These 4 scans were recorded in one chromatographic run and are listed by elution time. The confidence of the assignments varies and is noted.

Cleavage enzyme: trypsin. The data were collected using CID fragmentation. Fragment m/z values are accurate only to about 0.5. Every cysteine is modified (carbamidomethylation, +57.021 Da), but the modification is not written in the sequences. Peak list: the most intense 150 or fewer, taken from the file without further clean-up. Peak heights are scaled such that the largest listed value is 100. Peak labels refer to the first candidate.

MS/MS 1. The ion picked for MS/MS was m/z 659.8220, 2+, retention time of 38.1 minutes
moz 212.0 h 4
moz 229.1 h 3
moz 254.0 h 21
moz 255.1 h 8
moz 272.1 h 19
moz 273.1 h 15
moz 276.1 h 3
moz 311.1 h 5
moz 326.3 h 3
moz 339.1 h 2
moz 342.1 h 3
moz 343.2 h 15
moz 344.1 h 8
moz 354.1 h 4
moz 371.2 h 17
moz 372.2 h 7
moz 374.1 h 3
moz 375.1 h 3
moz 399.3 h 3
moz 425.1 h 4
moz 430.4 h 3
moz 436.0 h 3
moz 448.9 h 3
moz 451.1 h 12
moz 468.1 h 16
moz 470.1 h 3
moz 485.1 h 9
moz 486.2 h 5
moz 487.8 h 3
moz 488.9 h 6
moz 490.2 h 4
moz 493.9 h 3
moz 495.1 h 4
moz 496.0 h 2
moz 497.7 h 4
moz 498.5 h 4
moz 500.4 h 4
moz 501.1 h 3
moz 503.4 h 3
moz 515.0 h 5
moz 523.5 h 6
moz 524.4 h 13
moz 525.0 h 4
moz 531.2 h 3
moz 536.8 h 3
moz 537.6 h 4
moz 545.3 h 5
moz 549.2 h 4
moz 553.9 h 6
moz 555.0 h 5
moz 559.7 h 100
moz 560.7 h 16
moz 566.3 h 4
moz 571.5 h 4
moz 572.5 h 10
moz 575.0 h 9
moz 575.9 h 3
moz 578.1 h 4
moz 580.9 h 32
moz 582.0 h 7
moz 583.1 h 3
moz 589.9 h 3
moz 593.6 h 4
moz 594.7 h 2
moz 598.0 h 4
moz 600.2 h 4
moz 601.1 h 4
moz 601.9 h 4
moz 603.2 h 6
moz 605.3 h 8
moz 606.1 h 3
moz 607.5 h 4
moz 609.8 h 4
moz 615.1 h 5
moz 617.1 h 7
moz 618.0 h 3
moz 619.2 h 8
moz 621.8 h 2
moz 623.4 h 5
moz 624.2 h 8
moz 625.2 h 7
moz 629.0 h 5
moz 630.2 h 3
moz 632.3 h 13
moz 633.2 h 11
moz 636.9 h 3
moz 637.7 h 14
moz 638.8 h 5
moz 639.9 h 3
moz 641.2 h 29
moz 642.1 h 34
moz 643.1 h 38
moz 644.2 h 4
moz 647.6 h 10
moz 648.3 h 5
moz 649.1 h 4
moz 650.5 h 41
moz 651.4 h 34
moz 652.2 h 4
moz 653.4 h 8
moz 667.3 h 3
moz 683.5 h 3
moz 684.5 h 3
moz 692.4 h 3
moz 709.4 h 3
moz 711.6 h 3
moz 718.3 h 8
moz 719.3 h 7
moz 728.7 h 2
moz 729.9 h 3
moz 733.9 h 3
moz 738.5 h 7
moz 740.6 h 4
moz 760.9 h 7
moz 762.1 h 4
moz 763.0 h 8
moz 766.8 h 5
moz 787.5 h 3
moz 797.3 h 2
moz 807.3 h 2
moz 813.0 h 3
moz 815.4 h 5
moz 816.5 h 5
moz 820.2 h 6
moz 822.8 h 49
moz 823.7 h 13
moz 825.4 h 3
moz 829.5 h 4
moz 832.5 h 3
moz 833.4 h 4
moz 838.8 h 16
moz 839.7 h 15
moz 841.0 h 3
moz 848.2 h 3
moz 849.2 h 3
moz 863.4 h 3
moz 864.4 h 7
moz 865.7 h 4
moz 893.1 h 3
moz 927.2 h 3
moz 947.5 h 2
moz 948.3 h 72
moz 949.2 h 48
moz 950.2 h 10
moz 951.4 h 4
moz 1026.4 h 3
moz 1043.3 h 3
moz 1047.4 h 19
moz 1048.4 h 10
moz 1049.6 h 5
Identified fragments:
y2 276.1
y3 375.1
y4 490.2
y5 619.2
y6 718.3
y7 833.4
y8 948.3
y9 1047.4
y9²⁺ 524.4
y10²⁺ 580.9
b3 272.1
b4 371.2
b3-H2O 254.0
b5-H2O 468.1
a4 343.2
precursor-H2O²⁺ 650.5
y8 iso1 949.2
y9 iso1 1048.4
Leading candidate: ASLVN[+0.9840]DVEDVEK
Assignment confidence: almost certain
Competing matches: none in contention

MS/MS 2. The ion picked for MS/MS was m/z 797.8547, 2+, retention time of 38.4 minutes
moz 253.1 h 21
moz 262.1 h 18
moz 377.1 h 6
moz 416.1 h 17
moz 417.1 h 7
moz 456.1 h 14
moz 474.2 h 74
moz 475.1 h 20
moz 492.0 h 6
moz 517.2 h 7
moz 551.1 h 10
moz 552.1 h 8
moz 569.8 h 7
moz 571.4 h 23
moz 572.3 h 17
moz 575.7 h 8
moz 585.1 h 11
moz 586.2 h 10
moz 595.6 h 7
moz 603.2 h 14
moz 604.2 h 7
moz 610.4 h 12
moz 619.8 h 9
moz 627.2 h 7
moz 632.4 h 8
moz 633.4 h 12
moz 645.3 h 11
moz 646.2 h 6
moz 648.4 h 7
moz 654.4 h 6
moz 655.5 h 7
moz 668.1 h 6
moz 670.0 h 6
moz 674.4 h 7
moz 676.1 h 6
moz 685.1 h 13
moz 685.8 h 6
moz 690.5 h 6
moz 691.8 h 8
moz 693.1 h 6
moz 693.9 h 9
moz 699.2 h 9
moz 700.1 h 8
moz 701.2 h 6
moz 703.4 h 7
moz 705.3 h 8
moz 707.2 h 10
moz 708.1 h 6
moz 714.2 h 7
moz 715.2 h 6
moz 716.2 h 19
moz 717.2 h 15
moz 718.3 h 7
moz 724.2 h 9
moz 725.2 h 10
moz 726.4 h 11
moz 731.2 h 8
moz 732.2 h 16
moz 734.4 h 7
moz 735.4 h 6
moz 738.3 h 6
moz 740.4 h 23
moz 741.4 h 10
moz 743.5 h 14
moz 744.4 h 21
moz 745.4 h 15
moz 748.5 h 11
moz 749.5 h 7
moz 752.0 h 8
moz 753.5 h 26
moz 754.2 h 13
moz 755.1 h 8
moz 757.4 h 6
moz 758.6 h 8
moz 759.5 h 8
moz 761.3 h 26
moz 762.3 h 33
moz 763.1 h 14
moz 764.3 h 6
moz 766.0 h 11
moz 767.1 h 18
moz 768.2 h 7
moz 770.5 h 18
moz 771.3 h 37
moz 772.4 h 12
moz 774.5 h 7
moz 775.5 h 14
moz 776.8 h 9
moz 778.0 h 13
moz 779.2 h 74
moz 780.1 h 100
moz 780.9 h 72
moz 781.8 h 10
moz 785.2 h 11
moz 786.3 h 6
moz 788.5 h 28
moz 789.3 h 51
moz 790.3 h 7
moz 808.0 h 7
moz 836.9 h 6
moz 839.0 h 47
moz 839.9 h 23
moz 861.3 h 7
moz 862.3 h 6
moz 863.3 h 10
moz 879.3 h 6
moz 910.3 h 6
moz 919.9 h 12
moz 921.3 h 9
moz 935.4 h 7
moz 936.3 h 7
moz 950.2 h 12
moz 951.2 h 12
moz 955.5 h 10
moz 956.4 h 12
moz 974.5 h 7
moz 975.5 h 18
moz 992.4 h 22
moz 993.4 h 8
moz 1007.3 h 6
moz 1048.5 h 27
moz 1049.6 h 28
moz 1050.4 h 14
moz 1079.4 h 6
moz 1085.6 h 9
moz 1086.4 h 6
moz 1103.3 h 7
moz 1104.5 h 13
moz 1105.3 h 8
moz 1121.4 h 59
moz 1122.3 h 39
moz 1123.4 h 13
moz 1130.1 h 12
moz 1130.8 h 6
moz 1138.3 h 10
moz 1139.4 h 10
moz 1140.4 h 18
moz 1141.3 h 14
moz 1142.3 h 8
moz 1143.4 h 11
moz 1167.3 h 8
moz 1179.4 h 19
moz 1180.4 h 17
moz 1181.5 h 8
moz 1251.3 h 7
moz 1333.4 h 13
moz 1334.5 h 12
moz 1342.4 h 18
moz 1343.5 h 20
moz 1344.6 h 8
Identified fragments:
y2 262.1
y3 377.1
y4 474.2
y5 603.2
y6 716.2
y7 863.3
y10 1179.4
y11 1342.4
y12²⁺ 740.4
b2 253.1
b3 416.1
b4 517.2
b5 645.3
b6 732.2
b7 879.3
b8 992.4
b9 1121.4
b11 1333.4
y4-H2O 456.1
y6-NH3 699.2
b5-H2O 627.2
b6-H2O 714.2
b7-H2O 861.3
b3 iso1 417.1
y4 iso1 475.1
y5 iso1 604.2
b8 iso1 993.4
b9 iso1 1122.3
y10 iso1 1180.4
b11 iso1 1334.5
Leading candidate: DHYTQSFLEPN[+0.9840]DK
Assignment confidence: almost certain
Competing matches: none in contention

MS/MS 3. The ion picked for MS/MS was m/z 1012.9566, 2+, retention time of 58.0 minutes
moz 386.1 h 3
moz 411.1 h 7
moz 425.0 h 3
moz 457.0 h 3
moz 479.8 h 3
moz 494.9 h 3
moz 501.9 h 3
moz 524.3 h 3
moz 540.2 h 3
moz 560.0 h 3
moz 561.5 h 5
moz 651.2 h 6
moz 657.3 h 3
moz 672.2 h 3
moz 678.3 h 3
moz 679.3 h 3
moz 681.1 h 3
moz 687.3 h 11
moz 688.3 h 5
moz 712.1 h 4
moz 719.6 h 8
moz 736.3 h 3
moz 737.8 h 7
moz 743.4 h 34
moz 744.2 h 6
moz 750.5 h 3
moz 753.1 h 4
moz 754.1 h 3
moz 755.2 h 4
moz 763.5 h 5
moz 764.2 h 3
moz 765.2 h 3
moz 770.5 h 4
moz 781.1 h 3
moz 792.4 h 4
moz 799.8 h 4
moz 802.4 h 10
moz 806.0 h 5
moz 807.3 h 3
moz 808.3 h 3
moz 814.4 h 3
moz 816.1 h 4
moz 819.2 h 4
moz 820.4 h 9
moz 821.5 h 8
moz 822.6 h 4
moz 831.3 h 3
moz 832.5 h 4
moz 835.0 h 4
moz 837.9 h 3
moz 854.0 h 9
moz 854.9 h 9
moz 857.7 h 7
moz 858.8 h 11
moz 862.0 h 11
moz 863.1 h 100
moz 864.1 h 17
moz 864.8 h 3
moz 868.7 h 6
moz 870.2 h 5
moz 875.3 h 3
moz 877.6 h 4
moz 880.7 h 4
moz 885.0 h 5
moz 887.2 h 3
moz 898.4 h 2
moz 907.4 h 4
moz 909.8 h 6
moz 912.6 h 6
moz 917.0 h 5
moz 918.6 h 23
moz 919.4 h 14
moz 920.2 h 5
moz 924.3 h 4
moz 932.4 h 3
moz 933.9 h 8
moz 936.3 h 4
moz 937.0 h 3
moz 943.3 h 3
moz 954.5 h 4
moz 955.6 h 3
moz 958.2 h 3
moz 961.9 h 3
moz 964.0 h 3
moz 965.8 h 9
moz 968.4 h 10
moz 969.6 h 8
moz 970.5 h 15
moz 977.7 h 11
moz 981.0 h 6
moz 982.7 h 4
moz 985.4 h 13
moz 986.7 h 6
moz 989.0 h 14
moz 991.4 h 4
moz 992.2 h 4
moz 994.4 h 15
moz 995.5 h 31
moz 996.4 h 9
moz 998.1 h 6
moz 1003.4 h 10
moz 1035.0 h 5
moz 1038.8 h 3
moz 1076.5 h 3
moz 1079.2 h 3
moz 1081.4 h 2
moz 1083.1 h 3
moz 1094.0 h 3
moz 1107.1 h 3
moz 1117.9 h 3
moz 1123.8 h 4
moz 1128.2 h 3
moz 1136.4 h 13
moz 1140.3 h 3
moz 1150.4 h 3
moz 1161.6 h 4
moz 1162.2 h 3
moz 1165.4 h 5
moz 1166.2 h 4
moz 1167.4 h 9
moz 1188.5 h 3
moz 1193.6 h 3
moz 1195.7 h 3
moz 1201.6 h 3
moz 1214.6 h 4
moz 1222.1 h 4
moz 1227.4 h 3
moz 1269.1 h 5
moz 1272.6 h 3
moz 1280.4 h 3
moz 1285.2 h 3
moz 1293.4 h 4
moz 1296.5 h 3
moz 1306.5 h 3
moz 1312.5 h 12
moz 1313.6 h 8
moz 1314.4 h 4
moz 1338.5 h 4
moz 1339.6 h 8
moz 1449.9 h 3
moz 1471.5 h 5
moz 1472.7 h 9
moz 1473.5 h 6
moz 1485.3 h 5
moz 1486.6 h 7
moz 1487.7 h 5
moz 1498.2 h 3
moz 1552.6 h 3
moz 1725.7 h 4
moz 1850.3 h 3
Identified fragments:
y3 411.1
y4 540.2
y5 687.3
y6 802.4
y9 1165.4
y10 1312.5
y14²⁺ 863.1
b7 712.1
y14-H2O²⁺ 854.0
y15-H2O²⁺ 918.6
precursor-H2O²⁺ 1003.4
y5 iso1 688.3
y10 iso1 1313.6
Leading candidate: AVEPEGEFFSEDFEVHR via the M+1 peak
Assignment confidence: almost certain
Competing matches: none in contention

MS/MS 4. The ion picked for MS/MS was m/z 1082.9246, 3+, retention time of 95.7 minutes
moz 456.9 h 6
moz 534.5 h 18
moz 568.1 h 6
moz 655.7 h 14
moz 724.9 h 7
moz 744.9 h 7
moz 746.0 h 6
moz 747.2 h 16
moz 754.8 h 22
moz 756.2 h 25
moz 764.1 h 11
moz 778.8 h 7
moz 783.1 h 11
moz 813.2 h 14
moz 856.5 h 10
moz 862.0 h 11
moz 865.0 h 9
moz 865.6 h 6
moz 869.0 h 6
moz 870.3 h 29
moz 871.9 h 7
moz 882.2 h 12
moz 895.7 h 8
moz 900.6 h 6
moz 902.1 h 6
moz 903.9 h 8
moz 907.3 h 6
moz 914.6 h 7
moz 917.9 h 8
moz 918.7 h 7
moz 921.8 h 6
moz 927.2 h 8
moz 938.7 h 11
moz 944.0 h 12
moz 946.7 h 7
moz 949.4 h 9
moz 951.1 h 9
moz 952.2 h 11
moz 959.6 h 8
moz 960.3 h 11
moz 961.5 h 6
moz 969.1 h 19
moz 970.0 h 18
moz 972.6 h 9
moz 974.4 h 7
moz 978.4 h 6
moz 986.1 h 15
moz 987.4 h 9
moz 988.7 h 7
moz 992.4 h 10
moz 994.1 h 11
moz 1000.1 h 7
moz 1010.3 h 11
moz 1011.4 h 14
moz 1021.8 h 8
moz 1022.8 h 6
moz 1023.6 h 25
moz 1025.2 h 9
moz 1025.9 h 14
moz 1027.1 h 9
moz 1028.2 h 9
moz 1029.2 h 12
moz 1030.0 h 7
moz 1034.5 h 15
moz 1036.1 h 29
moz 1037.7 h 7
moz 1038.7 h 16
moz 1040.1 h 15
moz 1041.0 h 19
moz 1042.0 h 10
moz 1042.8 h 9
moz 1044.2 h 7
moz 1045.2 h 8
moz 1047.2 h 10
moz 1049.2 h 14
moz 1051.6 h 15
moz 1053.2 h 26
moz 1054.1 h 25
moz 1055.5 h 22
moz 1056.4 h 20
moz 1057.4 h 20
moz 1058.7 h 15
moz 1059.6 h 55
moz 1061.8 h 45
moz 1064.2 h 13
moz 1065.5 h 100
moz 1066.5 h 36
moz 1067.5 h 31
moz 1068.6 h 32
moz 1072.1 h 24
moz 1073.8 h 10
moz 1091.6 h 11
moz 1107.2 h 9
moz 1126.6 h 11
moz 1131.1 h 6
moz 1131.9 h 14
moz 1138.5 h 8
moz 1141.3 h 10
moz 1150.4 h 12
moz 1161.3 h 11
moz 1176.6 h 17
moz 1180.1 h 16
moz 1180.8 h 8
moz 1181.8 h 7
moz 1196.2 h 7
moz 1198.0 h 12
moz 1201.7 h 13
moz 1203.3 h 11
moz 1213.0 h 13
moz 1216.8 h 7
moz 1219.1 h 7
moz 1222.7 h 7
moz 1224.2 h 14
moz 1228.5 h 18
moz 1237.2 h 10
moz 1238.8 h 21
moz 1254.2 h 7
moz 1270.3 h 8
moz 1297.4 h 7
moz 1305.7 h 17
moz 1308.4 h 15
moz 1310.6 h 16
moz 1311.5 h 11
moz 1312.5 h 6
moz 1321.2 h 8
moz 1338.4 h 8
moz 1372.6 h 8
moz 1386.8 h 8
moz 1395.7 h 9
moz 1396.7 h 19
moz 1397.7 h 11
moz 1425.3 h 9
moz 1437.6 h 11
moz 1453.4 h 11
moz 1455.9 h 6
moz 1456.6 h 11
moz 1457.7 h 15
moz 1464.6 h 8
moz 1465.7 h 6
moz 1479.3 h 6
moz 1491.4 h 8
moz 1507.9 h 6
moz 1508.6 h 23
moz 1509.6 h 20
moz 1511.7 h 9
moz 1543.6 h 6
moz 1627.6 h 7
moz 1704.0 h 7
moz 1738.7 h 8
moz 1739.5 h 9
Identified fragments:
y13 1310.6
y15²⁺ 754.8
y20²⁺ 1025.2
b13 1511.7
b14²⁺ 813.2
b15²⁺ 870.3
b16²⁺ 918.7
b19²⁺ 1053.2
b24²⁺ 1308.4
y13 iso1 1311.5
Leading candidate: RAEIMELINQLEALNPTPAPTQALSLLN[+0.9840]GK
Assignment confidence: less likely
Competing matches: RAEIMELINQLEALNPTPAPTQALSLLNGK via the M+1 peak - less likely
Deamidation and a 13C precursor both add about 1 Da.